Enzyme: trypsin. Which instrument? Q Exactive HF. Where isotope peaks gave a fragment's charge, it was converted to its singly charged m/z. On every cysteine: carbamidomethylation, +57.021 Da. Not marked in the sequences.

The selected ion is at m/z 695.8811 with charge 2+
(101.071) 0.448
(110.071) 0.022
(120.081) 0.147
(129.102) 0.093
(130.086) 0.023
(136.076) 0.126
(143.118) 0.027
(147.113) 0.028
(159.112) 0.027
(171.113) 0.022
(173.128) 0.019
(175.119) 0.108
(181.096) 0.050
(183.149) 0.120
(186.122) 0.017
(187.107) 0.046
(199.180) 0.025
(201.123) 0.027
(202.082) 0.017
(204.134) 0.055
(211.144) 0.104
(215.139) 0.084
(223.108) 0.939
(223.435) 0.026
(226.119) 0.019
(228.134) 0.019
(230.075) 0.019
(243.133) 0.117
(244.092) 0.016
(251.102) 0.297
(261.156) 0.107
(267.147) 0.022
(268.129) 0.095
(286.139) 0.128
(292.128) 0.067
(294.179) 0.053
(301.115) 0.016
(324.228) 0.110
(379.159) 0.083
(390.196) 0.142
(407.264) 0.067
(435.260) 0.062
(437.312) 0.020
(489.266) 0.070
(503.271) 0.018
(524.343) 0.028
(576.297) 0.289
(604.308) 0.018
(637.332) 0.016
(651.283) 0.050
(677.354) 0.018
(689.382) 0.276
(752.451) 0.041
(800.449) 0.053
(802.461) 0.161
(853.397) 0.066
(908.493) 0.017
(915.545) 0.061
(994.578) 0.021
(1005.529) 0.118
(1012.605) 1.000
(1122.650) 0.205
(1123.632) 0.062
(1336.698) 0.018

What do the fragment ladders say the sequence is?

The precursor appears at m/z 695.8811 with charge 2+; its neutral mass is 1389.748 Da.

The y ladder begins at 19.018 (water plus a proton) and is read from the C-terminus:
y1 147.113: +128.095 = K
y2 204.134: +57.021 = G
y3 261.156: +57.022 = G
y4 390.196: +129.040 = E
y5 489.266: +99.070 = V
y6 576.297: +87.031 = S
y7 689.382: +113.085 = L/I
y8 802.461: +113.079 = L/I
y9 915.545: +113.084 = L/I
y10 1012.605: +97.060 = P
Step from the final y ion to the whole peptide (MH+): 378.15 = a gap, not read here

The b-ion series, read from the N-terminus, with a start of 1.007 (one proton):
b2 251.102: +250.095 = tentatively S + Y, order unknown
b3 379.159: +128.057 = Q

Combined: [250.095]QPLLLSVEGGK. These steps give only the mass of each gap. L = Leu or Ile.

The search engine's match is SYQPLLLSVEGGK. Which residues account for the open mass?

SY accounts for the 250.095 gap (calc. 250.095).
The peptide's calculated mass is 1389.750 Da.

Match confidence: 99%
Ion assignments: 1012.605 = y10; 223.108 = a2; 101.071 = imm Q; 251.102 = b2; 576.297 = y6; 689.382 = y7; 1122.650 = y11-18; 802.461 = y8; 390.196 = y4; 286.139 = int VEG; 136.076 = imm Y; 183.149 = int PL-28; 324.228 = int PLL; 261.156 = y3; 211.144 = int PL; 268.129 = int VEG-18; 129.102 = y1-18; 379.159 = b3; 489.266 = y5; 292.128 = int YQ; 1123.632 = y11-17; 915.545 = y9; 204.134 = y2; 187.107 = y2-17; 524.343 = int PLLLS; 147.113 = y1; 201.123 = int LS; 130.086 = y1-17; 994.578 = y10-18; 437.312 = int PLLL; 226.119 = int QP; 173.128 = int LS-28; 186.122 = y2-18; 244.092 = int EGG